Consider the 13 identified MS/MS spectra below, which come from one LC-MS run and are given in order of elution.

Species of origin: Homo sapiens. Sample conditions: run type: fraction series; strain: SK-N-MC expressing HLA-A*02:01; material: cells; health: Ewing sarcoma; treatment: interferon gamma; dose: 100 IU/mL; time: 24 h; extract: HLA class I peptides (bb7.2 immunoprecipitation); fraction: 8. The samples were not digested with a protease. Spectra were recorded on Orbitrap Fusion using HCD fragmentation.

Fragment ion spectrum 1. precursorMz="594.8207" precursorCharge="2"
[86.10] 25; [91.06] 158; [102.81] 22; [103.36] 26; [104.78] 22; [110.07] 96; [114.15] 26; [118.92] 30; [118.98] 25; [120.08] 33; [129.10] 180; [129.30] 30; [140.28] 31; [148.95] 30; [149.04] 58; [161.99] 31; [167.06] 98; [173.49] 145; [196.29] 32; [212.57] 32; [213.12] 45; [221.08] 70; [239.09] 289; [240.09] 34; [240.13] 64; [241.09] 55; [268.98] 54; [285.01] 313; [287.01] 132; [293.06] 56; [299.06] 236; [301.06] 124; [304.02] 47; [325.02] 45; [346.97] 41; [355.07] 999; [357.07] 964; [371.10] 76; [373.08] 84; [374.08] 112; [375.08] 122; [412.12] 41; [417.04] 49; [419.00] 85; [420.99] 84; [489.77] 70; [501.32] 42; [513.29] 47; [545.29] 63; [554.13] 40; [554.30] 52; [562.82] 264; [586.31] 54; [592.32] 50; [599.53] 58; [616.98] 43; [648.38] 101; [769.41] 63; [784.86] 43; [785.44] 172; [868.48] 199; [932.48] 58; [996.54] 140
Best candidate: KQM(+15.99)HFRVQV
Estimated probability: 90%
Modified residues: oxidation on M3 | Calculated monoisotopic mass: 1187.6233 Da | Share of listed intensity explained: 18% | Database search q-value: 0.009 | From protein: Cytoplasmic 60S subunit biogenesis factor ZNF622 (ZNF622, Q969S3)
Peak assignments:
| m/z | ion |
|---|---|
| 110.07 | immonium H |
| 120.08 | immonium F |
| 240.13 | b2-NH3 |
| 501.32 | y4 |
| 562.82 | precursor-CH4SO++ |
| 586.31 | precursor-NH3++ |
| 648.38 | y5 |
| 785.44 | y6 |
| 868.48 | y7-CH4SO |
| 932.48 | y7 |
| 996.54 | y8-CH4SO |

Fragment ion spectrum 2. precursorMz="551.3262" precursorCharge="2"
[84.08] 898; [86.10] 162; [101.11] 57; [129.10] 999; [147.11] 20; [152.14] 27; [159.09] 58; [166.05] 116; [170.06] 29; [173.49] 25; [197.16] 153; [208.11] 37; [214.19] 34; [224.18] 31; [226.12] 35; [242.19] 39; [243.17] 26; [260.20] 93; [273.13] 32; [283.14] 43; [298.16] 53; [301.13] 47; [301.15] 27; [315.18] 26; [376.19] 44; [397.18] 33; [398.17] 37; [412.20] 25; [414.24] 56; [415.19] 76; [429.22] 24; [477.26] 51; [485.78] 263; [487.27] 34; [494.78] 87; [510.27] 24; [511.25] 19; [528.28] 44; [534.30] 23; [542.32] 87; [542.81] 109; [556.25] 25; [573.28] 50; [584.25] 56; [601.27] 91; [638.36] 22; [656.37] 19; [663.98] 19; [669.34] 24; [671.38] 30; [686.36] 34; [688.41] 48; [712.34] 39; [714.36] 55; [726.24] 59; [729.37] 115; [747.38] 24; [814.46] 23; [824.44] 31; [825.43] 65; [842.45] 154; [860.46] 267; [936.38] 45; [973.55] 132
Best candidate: KIGDKNWKI
Estimated probability: 98%
Modified residues: none | Calculated monoisotopic mass: 1100.6342 Da | Share of listed intensity explained: 51% | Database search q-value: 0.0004 | From protein: Cytoskeleton-associated protein 5 (CKAP5, Q14008)
Peak assignments:
| m/z | ion |
|---|---|
| 84.08 | immonium K-NH3 |
| 86.10 | immonium L/I |
| 101.11 | a1 |
| 159.09 | immonium W |
| 214.19 | a2 |
| 224.18 | b2-H2O |
| 242.19 | b2 |
| 243.17 | y2-NH3 |
| 260.20 | y2 |
| 301.15 | int GDK |
| 414.24 | b4 |
| 415.19 | int GDKN |
| 429.22 | int KNW |
| 477.26 | b8-NH3++ |
| 485.78 | b8++ |
| 487.27 | y8++ |
| 542.81 | precursor-NH3++ |
| 638.36 | b6-H2O |
| 656.37 | b6 |
| 671.38 | y5-NH3 |
| 688.41 | y5 |
| 814.46 | a7 |
| 824.44 | b7-H2O |
| 825.43 | b7-NH3 |
| 842.45 | b7 |
| 860.46 | y7 |
| 973.55 | y8 |

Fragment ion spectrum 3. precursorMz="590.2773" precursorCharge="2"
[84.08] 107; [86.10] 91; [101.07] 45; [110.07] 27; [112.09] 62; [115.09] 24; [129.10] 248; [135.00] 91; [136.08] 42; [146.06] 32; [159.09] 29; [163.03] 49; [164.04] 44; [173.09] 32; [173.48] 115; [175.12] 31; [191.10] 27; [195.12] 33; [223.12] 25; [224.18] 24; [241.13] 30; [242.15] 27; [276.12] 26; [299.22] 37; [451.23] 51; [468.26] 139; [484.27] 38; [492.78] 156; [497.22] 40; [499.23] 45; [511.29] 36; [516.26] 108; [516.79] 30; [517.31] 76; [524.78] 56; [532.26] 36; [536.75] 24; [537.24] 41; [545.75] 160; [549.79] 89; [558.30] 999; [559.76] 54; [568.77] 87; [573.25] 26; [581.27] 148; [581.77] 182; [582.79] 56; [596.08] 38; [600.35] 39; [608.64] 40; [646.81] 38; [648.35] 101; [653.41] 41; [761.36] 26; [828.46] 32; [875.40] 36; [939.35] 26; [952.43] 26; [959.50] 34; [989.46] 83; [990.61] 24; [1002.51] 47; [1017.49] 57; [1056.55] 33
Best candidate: KLGEM(+15.99)WNNTA
Estimated probability: 90%
Modified residues: oxidation on M5 | Calculated monoisotopic mass: 1178.5390 Da | Share of listed intensity explained: 22% | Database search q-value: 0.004
Peak assignments:
| m/z | ion |
|---|---|
| 84.08 | immonium K-NH3 |
| 86.10 | immonium L/I |
| 159.09 | immonium W |
| 173.09 | y2-H2O |
| 191.10 | y2 |
| 224.18 | b2-H2O |
| 511.29 | b5-CH4SO |
| 536.75 | b9-H2O++ |
| 537.24 | b9-NH3++ |
| 545.75 | b9++ |
| 581.27 | precursor-H2O++ |
| 581.77 | precursor-NH3++ |
| 761.36 | b6 |
| 875.40 | b7 |
| 989.46 | b8 |

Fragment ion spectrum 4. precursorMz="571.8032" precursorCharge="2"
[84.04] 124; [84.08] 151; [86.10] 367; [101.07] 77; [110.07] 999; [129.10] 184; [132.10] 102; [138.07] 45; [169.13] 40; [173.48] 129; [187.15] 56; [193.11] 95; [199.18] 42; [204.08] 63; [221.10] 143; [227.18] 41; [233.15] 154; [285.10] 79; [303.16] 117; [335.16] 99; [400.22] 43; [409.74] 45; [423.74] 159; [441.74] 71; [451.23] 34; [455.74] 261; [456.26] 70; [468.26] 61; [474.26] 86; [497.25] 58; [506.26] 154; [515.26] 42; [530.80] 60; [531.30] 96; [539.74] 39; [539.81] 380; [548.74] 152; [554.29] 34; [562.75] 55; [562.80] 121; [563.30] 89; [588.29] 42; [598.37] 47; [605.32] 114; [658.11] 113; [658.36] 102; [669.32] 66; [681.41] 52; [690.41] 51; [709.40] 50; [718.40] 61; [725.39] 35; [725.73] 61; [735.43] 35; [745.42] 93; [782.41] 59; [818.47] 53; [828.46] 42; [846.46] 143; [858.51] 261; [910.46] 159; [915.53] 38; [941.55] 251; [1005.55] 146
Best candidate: HM(+15.99)IRDIQTL
Estimated probability: 99%
Modified residues: oxidation on M2 | Calculated monoisotopic mass: 1141.5914 Da | Share of listed intensity explained: 63% | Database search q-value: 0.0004 | From protein: Large proline-rich protein BAG6 (BAG6, P46379)
Peak assignments:
| m/z | ion |
|---|---|
| 84.04 | immonium Q-NH3 |
| 86.10 | immonium L/I |
| 101.07 | immonium Q |
| 110.07 | immonium H |
| 132.10 | y1 |
| 221.10 | b2-CH4SO |
| 233.15 | y2 |
| 285.10 | b2 |
| 335.16 | b5++ |
| 455.74 | b7++ |
| 497.25 | b8-H2O++ |
| 506.26 | b8++ |
| 539.81 | precursor-CH4SO++ |
| 554.29 | b4 |
| 562.80 | precursor-H2O++ |
| 563.30 | precursor-NH3++ |
| 605.32 | b5-CH4SO |
| 669.32 | b5 |
| 718.40 | b6-CH4SO |
| 745.42 | y6 |
| 782.41 | b6 |
| 846.46 | b7-CH4SO |
| 858.51 | y7 |
| 910.46 | b7 |
| 941.55 | y8-CH4SO |
| 1005.55 | y8 |

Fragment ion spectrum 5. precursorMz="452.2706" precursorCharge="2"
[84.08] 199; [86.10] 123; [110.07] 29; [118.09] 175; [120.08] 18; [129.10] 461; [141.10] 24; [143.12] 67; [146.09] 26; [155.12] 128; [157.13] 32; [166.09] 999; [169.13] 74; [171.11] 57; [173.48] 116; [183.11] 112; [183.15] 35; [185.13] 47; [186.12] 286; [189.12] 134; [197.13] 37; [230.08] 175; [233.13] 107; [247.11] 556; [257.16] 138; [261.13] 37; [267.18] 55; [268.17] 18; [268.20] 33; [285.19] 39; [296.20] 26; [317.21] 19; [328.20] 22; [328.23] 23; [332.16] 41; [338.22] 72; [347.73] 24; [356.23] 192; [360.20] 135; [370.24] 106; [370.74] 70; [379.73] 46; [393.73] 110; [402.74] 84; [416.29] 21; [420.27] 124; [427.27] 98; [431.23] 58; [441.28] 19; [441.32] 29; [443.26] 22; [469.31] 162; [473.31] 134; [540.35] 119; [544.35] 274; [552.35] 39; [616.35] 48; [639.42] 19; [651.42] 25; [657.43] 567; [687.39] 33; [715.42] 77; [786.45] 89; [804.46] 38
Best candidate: VM(+15.99)IAGKVAV
Estimated probability: 99%
Modified residues: oxidation on M2 | Calculated monoisotopic mass: 902.5259 Da | Share of listed intensity explained: 52% | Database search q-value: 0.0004 | From protein: Adenosylhomocysteinase (AHCY, P23526)
Peak assignments:
| m/z | ion |
|---|---|
| 84.08 | immonium K-NH3 |
| 86.10 | immonium L/I |
| 118.09 | y1 |
| 171.11 | y2-H2O |
| 183.11 | b2-CH4SO |
| 189.12 | y2 |
| 247.11 | b2 |
| 257.16 | int AGK |
| 285.19 | int GKV |
| 296.20 | b3-CH4SO |
| 332.16 | int M(+15.99)IA |
| 356.23 | int AGKV |
| 360.20 | b3 |
| 370.24 | int IAGK |
| 370.74 | y8-CH4SO++ |
| 393.73 | b8++ |
| 402.74 | y8++ |
| 416.29 | y4 |
| 420.27 | precursor-CH4SO++ |
| 431.23 | b4 |
| 443.26 | precursor-H2O++ |
| 473.31 | y5 |
| 544.35 | y6 |
| 552.35 | b6-CH4SO |
| 616.35 | b6 |
| 651.42 | b7-CH4SO |
| 657.43 | y7 |
| 715.42 | b7 |
| 786.45 | b8 |
| 804.46 | y8 |

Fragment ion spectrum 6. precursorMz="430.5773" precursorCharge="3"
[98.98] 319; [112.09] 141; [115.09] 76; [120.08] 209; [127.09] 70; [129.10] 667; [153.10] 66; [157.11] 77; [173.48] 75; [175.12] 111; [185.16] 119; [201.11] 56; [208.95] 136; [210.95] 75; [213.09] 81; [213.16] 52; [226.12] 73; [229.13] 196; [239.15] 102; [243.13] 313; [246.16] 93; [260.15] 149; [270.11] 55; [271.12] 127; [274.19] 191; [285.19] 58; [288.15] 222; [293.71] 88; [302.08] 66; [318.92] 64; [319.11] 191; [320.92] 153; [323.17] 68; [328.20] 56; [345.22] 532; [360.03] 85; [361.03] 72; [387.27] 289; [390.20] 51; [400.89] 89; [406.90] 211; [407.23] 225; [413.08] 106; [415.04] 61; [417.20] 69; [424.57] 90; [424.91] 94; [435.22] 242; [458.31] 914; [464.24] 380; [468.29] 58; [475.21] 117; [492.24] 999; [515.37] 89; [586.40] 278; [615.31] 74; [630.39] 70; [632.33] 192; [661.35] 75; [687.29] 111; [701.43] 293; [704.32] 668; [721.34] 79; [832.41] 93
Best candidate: RMFGPDKLVRA
Estimated probability: 99%
Modified residues: none | Calculated monoisotopic mass: 1288.7074 Da | Share of listed intensity explained: 59% | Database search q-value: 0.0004 | From protein: DNA repair protein XRCC1 (XRCC1, P18887)
Peak assignments:
| m/z | ion |
|---|---|
| 112.09 | immonium R-NH3 |
| 120.08 | immonium F |
| 185.16 | int LV-CO |
| 213.09 | int PD |
| 213.16 | int LV |
| 229.13 | y2-NH3 |
| 246.16 | y2 |
| 260.15 | a2 |
| 270.11 | int GPD |
| 271.12 | b2-NH3 |
| 285.19 | y5-NH3++ |
| 288.15 | b2 |
| 293.71 | y5++ |
| 328.20 | y3-NH3 |
| 345.22 | y3 |
| 407.23 | a3 |
| 424.57 | precursor-H2O+++ |
| 424.91 | precursor-H2O+++ isotope |
| 435.22 | b3 |
| 458.31 | y4 |
| 464.24 | b8-H2O++ |
| 475.21 | b4-NH3 |
| 492.24 | b4 |
| 586.40 | y5 |
| 687.29 | b6-NH3 |
| 701.43 | y6 |
| 704.32 | b6 |
| 832.41 | b7 |

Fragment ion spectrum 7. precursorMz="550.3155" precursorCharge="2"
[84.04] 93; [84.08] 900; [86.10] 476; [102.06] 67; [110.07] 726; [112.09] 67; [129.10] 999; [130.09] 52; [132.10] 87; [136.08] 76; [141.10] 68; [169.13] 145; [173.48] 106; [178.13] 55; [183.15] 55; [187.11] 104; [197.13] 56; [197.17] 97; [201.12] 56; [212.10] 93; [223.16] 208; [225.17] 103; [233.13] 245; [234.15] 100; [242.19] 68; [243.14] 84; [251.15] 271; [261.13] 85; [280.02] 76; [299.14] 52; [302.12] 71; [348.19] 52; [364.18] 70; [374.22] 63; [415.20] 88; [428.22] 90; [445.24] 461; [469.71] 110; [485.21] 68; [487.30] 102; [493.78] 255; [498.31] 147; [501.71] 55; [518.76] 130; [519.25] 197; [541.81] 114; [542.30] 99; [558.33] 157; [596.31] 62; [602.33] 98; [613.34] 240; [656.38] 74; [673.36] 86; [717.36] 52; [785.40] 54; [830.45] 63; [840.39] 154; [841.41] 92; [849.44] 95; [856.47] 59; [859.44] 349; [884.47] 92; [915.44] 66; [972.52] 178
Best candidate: RLLDDAQRL
Estimated probability: 90%
Modified residues: none | Calculated monoisotopic mass: 1098.6146 Da | Share of listed intensity explained: 16% | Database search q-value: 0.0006
Peak assignments:
| m/z | ion |
|---|---|
| 84.04 | immonium Q-NH3 |
| 86.10 | immonium L/I |
| 112.09 | immonium R-NH3 |
| 132.10 | y1 |
| 487.30 | y4 |
| 498.31 | b4 |
| 541.81 | precursor-NH3++ |
| 596.31 | b5-NH3 |
| 602.33 | y5 |
| 613.34 | b5 |
| 717.36 | y6 |
| 830.45 | y7 |
Likely co-fragmented peptide: KLWDIPNSK (2+), giving y2 234.15, b2 242.19, y3 348.19, y4 445.24, y5 558.33, b5 656.38, y6 673.36, y7 859.44, y8 972.52

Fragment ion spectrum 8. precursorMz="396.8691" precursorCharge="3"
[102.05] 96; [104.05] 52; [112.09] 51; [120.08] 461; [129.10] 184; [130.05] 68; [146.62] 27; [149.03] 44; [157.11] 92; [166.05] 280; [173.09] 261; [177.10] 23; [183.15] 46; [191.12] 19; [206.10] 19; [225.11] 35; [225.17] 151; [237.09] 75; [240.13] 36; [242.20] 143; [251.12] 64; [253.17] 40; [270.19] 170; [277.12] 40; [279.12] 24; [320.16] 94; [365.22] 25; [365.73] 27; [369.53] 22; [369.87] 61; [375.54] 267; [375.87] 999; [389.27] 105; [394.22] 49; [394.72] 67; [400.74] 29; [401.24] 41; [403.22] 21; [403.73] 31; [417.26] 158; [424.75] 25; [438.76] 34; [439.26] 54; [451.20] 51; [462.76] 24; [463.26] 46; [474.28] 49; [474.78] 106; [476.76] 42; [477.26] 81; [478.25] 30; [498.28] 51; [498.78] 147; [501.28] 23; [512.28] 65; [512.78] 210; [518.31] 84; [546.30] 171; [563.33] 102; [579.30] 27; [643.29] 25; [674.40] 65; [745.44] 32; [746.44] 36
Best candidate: RIFEKMFAM(+15.99)
Estimated probability: 99%
Modified residues: oxidation on M9 | Calculated monoisotopic mass: 1187.5831 Da | Share of listed intensity explained: 47% | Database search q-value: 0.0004 | From protein: Nck-associated protein 1-like (NCKAP1L, P55160)
Peak assignments:
| m/z | ion |
|---|---|
| 102.05 | immonium E |
| 104.05 | immonium M |
| 112.09 | immonium R-NH3 |
| 120.08 | immonium F |
| 166.05 | y1 |
| 173.09 | y2-CH4SO |
| 237.09 | y2 |
| 242.20 | a2 |
| 253.17 | b2-NH3 |
| 270.19 | b2 |
| 320.16 | y3-CH4SO |
| 375.54 | precursor-CH4SO+++ |
| 389.27 | a3 |
| 394.22 | b6-H2O++ |
| 403.22 | b6++ |
| 417.26 | b3 |
| 451.20 | y7-H2O++ |
| 476.76 | b7++ |
| 478.25 | int KMFA |
| 512.28 | b8++ |
| 518.31 | a4 |
| 546.30 | b4 |
| 579.30 | y5-CH4SO |
| 643.29 | y5 |
| 674.40 | b5 |

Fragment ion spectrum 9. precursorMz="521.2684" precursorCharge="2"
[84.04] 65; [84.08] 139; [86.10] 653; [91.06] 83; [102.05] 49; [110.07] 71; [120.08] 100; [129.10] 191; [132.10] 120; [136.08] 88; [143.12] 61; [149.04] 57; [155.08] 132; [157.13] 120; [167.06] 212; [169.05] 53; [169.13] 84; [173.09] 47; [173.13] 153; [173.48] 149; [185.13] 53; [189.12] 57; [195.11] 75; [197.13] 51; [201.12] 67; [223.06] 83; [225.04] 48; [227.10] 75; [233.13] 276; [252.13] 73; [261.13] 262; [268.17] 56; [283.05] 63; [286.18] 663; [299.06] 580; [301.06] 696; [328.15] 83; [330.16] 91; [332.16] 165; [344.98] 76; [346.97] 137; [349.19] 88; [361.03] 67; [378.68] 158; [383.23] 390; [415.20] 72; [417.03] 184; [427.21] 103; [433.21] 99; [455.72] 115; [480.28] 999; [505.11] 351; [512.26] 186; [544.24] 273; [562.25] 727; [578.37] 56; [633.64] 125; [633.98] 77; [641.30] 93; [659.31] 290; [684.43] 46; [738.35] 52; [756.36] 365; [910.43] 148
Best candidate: M(+15.99)LATEPPPGI
Estimated probability: 99%
Modified residues: oxidation on M1 | Calculated monoisotopic mass: 1040.5212 Da | Share of listed intensity explained: 60% | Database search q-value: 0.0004 | From protein: Ubiquitin-conjugating enzyme E2 T (UBE2T, Q9NPD8)
Peak assignments:
| m/z | ion |
|---|---|
| 84.04 | immonium E-H2O |
| 86.10 | immonium L/I |
| 102.05 | immonium E |
| 132.10 | y1 |
| 155.08 | int PG |
| 157.13 | int LA-CO |
| 173.09 | int AT |
| 185.13 | int LA |
| 189.12 | y2 |
| 195.11 | int PP |
| 197.13 | b2-CH4SO |
| 227.10 | int EP |
| 233.13 | a2 |
| 252.13 | int PPG |
| 261.13 | b2 |
| 268.17 | y3-H2O |
| 286.18 | y3 |
| 328.15 | int TEP |
| 332.16 | b3 |
| 349.19 | int PPPG |
| 383.23 | y4 |
| 415.20 | b4-H2O |
| 433.21 | b4 |
| 480.28 | y5 |
| 512.26 | precursor-H2O++ |
| 544.24 | b5-H2O |
| 562.25 | b5 |
| 641.30 | b6-H2O |
| 659.31 | b6 |
| 738.35 | b7-H2O |
| 756.36 | b7 |
| 910.43 | b9 |

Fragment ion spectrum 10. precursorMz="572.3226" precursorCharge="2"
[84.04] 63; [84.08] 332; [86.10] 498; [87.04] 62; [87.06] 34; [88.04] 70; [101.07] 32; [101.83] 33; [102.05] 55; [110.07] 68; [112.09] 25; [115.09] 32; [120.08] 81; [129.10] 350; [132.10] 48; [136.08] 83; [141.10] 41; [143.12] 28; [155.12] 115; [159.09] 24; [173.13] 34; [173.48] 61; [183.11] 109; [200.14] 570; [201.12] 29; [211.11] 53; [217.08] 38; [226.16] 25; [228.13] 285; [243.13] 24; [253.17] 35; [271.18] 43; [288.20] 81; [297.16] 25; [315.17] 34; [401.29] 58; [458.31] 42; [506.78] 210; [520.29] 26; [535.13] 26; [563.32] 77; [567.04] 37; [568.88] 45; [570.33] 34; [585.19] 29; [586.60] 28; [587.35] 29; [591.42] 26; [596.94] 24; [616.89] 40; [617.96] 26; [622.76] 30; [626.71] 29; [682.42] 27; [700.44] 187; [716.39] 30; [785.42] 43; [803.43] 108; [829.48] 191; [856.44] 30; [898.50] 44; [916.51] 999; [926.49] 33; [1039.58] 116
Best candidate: NLSEEGLLRL
Estimated probability: 99%
Modified residues: none | Calculated monoisotopic mass: 1142.6295 Da | Share of listed intensity explained: 63% | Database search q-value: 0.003 | From protein: General transcription factor 3C polypeptide 1 (GTF3C1, Q12789)
Peak assignments:
| m/z | ion |
|---|---|
| 84.04 | immonium E-H2O |
| 86.10 | immonium L/I |
| 87.06 | a1 |
| 102.05 | immonium E |
| 112.09 | immonium R-NH3 |
| 132.10 | y1 |
| 173.13 | int LS-CO |
| 183.11 | int LS-H2O |
| 200.14 | a2 |
| 201.12 | int LS |
| 211.11 | b2-NH3 |
| 217.08 | int SE |
| 228.13 | b2 |
| 271.18 | y2-NH3 |
| 288.20 | y2 |
| 297.16 | b3-H2O |
| 315.17 | b3 |
| 401.29 | y3 |
| 506.78 | b9++ |
| 563.32 | precursor-H2O++ |
| 682.42 | y6-H2O |
| 700.44 | y6 |
| 829.48 | y7 |
| 856.44 | b8 |
| 898.50 | y8-H2O |
| 916.51 | y8 |

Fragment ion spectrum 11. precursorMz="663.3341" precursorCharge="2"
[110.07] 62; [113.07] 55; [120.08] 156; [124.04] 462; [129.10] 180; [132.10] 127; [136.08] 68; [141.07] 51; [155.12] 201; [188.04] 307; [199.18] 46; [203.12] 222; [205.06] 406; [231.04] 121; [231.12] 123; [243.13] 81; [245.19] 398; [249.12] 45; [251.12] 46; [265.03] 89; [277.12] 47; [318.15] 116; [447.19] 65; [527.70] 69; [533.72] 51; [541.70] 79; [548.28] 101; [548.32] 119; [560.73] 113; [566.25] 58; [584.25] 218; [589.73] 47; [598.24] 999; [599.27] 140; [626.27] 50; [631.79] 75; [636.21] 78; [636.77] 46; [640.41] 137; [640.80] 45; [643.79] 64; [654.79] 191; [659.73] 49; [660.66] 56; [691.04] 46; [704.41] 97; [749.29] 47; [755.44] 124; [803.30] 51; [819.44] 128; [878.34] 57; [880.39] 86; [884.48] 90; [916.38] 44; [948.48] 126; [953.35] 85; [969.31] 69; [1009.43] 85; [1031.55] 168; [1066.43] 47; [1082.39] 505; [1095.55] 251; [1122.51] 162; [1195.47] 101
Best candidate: VMFEDGVLM(+15.99)RL
Estimated probability: 99%
Modified residues: oxidation on M9 | Calculated monoisotopic mass: 1324.6519 Da | Share of listed intensity explained: 23% | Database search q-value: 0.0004 | From protein: Serine/threonine-protein kinase ATR (ATR, Q13535)
Peak assignments:
| m/z | ion |
|---|---|
| 120.08 | immonium F |
| 132.10 | y1 |
| 203.12 | a2 |
| 231.12 | b2 |
| 548.28 | y9++ |
| 548.32 | y4 |
| 640.41 | y6-CH4SO |
| 704.41 | y6 |
| 755.44 | y7-CH4SO |
| 819.44 | y7 |
| 884.48 | y8-CH4SO |
| 948.48 | y8 |
| 1031.55 | y9-CH4SO |
| 1095.55 | y9 |

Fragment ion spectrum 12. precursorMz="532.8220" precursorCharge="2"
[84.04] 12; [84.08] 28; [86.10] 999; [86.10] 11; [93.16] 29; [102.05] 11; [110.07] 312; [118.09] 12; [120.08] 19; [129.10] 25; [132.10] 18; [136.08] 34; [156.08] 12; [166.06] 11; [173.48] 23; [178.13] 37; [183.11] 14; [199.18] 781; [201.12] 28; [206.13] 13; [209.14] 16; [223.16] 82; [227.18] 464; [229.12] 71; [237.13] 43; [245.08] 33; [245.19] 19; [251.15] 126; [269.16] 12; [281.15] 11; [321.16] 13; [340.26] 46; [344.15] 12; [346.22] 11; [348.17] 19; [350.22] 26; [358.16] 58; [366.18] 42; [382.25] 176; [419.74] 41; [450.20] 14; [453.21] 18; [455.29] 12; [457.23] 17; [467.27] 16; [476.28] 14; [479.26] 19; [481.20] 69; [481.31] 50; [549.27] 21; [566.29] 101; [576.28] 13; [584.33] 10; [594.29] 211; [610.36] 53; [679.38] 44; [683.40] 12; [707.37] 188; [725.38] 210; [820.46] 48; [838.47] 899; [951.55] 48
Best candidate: LILDEVHLL
Estimated probability: 99%
Modified residues: none | Calculated monoisotopic mass: 1063.6277 Da | Share of listed intensity explained: 87% | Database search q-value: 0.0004 | From protein: Activating signal cointegrator 1 complex subunit 3 (ASCC3, Q8N3C0)
Peak assignments:
| m/z | ion |
|---|---|
| 84.04 | immonium E-H2O |
| 86.10 | immonium L/I |
| 102.05 | immonium E |
| 110.07 | immonium H |
| 132.10 | y1 |
| 199.18 | a2 |
| 201.12 | int LD-CO |
| 209.14 | int VH-CO |
| 223.16 | int HL-CO |
| 227.18 | b2 |
| 229.12 | int LD |
| 237.13 | int VH |
| 245.08 | int DE |
| 245.19 | y2 |
| 251.15 | int HL |
| 340.26 | b3 |
| 344.15 | int DEV |
| 348.17 | int EVH-H2O |
| 350.22 | int VHL |
| 358.16 | int LDE |
| 366.18 | int EVH |
| 382.25 | y3 |
| 419.74 | y7++ |
| 455.29 | b4 |
| 457.23 | int LDEV |
| 467.27 | b8++ |
| 476.28 | y8++ |
| 479.26 | int EVHL |
| 481.20 | int DEVH |
| 481.31 | y4 |
| 584.33 | b5 |
| 610.36 | y5 |
| 683.40 | b6 |
| 707.37 | y6-H2O |
| 725.38 | y6 |
| 820.46 | b7 |
| 838.47 | y7 |
| 951.55 | y8 |

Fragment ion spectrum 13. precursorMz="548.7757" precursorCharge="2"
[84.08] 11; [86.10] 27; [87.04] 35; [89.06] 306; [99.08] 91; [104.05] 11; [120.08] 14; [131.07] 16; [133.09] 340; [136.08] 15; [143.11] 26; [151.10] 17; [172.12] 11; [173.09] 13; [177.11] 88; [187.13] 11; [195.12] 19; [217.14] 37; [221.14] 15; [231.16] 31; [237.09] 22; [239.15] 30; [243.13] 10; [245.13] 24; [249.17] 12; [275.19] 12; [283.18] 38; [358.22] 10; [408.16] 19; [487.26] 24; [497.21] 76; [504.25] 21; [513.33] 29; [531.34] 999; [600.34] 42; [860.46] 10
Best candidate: MLLEIPYM(+15.99)A
Estimated probability: 90%
Modified residues: oxidation on M8 | Calculated monoisotopic mass: 1095.5344 Da | Share of listed intensity explained: 12% | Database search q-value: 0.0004
Peak assignments:
| m/z | ion |
|---|---|
| 86.10 | immonium L/I |
| 104.05 | immonium M |
| 136.08 | immonium Y |
| 173.09 | y2-CH4SO |
| 217.14 | a2 |
| 237.09 | y2 |
| 245.13 | b2 |
| 358.22 | b3 |
| 487.26 | b4 |
| 497.21 | y4 |
| 600.34 | b5 |
| 860.46 | b7 |